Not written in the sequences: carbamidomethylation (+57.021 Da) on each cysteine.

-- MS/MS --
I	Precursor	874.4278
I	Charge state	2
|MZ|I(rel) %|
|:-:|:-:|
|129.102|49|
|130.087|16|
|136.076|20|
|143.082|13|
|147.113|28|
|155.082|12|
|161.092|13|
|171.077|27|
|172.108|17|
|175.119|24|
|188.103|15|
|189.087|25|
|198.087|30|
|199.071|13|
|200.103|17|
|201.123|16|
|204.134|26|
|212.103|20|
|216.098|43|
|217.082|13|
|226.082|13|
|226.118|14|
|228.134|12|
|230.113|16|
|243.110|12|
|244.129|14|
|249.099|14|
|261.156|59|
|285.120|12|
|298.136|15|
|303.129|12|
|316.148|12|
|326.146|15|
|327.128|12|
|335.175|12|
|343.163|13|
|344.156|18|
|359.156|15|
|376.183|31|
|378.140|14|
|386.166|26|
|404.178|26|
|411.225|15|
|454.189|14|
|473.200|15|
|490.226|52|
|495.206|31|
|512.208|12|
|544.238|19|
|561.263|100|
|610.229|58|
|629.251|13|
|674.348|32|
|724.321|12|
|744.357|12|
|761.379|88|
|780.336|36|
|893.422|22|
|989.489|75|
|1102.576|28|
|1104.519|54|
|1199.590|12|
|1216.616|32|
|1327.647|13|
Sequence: STNTQNIDISIANDNK
Conf.: firm, 99%
Modifications: none | Chemical formula: C70H118N22O30 | Calculated monoisotopic mass: 1746.8384 Da | Precursor error: +1.5 ppm | Matched intensity: 68% | Cleavages seen: 13 of 15 | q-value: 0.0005 | Species: Spodoptera frugiperda | Order not shown by the fragments: S1-T2, D8-I9
What each peak is:
- y1, 147.113
- y2, 261.156
- y3, 376.183
- y4, 490.226
- y5, 561.263
- y6, 674.348
- y7, 761.379
- y9, 989.489
- y10, 1102.576
- y11, 1216.616
- b2, 189.087
- b3, 303.129
- b4, 404.178
- y1-H2O, 129.102
- y1-NH3, 130.087
- y2-NH3, 244.129
- y3-NH3, 359.156
- y4-NH3, 473.200
- y5-NH3, 544.238
- y7-NH3, 744.357
- y11-NH3, 1199.590
- y12-NH3, 1327.647
- b2-H2O, 171.077
- b3-H2O, 285.120
- b4-H2O, 386.166
- b6-NH3, 629.251
- a2, 161.092
- int TN-CO, 188.103
- int TN-H2O, 198.087
- int IS, 201.123
- int TQ-H2O, 212.103
- int TN, 216.098
- int NI, 228.134
- int TQ, 230.113
- int QN, 243.110
- int DIS, 316.148
- int NTQ-H2O, 326.146
- int NID, 343.163
- int NTQ, 344.156

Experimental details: Species listed for the study: Spodoptera frugiperda and Trichoplusia ni. Experimental condition: strain: Sf21; material: cells; extract: tryptic peptides, high pH reversed-phase prefractionated; method: MaxQuant Andromeda peak list, HCD FTMS. The proteins underwent trypsin digestion. Charge deconvolution was applied to those fragments whose charge was readable.